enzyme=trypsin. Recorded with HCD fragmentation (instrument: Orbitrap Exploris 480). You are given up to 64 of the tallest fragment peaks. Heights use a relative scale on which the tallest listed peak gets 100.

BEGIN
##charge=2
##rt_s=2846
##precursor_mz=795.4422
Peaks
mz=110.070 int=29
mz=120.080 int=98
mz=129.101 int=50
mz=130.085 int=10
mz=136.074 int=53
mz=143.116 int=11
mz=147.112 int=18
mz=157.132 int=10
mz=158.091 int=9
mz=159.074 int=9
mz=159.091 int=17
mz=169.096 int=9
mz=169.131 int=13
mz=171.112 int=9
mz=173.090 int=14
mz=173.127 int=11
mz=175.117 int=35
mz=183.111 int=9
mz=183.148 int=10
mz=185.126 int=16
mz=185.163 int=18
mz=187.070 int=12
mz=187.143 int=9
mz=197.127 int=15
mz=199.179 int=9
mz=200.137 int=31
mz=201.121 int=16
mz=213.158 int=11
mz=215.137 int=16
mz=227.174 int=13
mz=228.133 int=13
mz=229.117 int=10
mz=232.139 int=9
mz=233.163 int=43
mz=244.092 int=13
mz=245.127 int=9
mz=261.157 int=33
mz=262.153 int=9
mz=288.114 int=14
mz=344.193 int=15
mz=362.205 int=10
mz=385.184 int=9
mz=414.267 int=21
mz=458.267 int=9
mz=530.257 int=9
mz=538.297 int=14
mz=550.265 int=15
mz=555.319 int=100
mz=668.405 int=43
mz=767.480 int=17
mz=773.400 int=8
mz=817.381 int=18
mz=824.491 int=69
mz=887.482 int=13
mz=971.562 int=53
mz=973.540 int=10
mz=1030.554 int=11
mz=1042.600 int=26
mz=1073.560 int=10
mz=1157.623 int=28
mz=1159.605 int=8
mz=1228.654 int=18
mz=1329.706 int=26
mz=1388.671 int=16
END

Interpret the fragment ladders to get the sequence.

Precursor at m/z 795.4422 and 2+, hence neutral mass 1588.870 Da.

y series, read from the C-terminus, starting from water plus a proton (19.018):
y1 175.117: +156.099 = R
y2 262.153: +87.036 = S
y4 458.267: +196.114 = possibly P + V (order not shown)
y5 555.319: +97.052 = P
y6 668.405: +113.086 = L/I
y7 767.480: +99.075 = V
y8 824.491: +57.011 = G
y9 971.562: +147.071 = F
y10 1042.600: +71.038 = A
y11 1157.623: +115.023 = D
y12 1228.654: +71.031 = A
y13 1329.706: +101.052 = T
Final y -> MH+: 260.17 = possibly F + L/I (order not shown)

b series, reading in from the N-terminus, initial value a proton (1.007):
b2 261.157: +260.150 = possibly F + L/I (order not shown)
b3 362.205: +101.048 = T

These singly charged ions give only part of the sequence: [260.150 Da]TADAFGVLP[196.114 Da]SR. Read L as L or I.

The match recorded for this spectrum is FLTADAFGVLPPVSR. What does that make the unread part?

- FL: calculated 260.152, observed 260.150
- PV: calculated 196.121, observed 196.114
Its calculated mass is 1588.861 Da, and the precursor gives 1588.870.

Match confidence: very high
Fragment matches:
ion	m/z
y1+	175.12
y2+	262.15
y4+	458.27
y5+	555.32
y6+	668.41
y7+	767.48
y8+	824.49
y9+	971.56
y10+	1042.60
y11+	1157.62
y12+	1228.65
y13+	1329.71
b2+	261.16
b3+	362.21
y1-NH3+	158.09
y2-NH3+	245.13
y5-NH3+	538.30
b3-H2O+	344.19
b5-H2O+	530.26
a2+	233.16
internal AD-CO	159.07
internal PV-CO	169.13
internal TA	173.09
internal VL-CO	185.16
internal AD	187.07
internal LT-CO	187.14
internal PV	197.13
internal VL	213.16
internal LT	215.14
internal TAD	288.11
imm. F	120.08